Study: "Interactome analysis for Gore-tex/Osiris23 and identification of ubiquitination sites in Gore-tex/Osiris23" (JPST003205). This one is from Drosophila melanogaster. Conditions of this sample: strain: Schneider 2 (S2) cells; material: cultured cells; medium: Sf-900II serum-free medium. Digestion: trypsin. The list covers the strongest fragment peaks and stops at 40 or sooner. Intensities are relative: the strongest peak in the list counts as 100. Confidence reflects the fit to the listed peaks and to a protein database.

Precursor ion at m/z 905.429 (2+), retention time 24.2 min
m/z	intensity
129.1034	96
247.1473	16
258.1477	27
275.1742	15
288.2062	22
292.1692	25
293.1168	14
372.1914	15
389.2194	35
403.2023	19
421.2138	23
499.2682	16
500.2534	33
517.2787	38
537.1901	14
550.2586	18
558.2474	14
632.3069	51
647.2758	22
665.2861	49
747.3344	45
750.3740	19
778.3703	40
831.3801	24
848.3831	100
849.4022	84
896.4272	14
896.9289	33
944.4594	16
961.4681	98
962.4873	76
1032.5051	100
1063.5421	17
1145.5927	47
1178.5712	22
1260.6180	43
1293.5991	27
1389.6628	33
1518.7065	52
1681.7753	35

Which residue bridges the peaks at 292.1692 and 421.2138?
Here the gap is 129.0446, a match for glutamate (E) with its residue mass of 129.0426.

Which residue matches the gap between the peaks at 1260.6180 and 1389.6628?
The separation is 129.0448, consistent with glutamate (E) at residue mass 129.0426.

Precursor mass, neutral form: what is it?
It is 1808.843 Da, since (m/z − 1.00728) × 2 gives that value.

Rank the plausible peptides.
KYEEDLALTDDQNQK (99%)

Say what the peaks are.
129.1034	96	y1-H2O
247.1473	16	unassigned
258.1477	27	y2-NH3
275.1742	15	y2
288.2062	22	unassigned
292.1692	25	b2
293.1168	14	int. YE
372.1914	15	y3-NH3
389.2194	35	y3
403.2023	19	b3-H2O
421.2138	23	b3
499.2682	16	y4-H2O
500.2534	33	y4-NH3
517.2787	38	y4
537.1901	14	int. YEED
550.2586	18	b4
558.2474	14	unassigned
632.3069	51	y5
647.2758	22	b5-H2O
665.2861	49	b5
747.3344	45	y6
750.3740	19	a6
778.3703	40	b6
831.3801	24	unassigned
848.3831	100	y7
849.4022	84	b7
896.4272	14	prec-H2O 2+
896.9289	33	prec-NH3 2+
944.4594	16	unassigned
961.4681	98	y8
962.4873	76	b8
1032.5051	100	y9
1063.5421	17	b9
1145.5927	47	y10
1178.5712	22	b10
1260.6180	43	y11
1293.5991	27	b11
1389.6628	33	y12
1518.7065	52	y13
1681.7753	35	y14

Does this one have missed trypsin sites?
Missed cleavages: 1; C-terminal to K1.

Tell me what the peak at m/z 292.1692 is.
The m/z 292.1692 peak is b2, meaning the first 2 residues (KY), charge 1+.

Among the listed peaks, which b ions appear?
b2, b3, b4, b5, b6, b7, b8, b9, b10 and b11.

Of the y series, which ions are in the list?
y2, y3, y4, y5, y6, y7, y8, y9, y10, y11, y12, y13 and y14.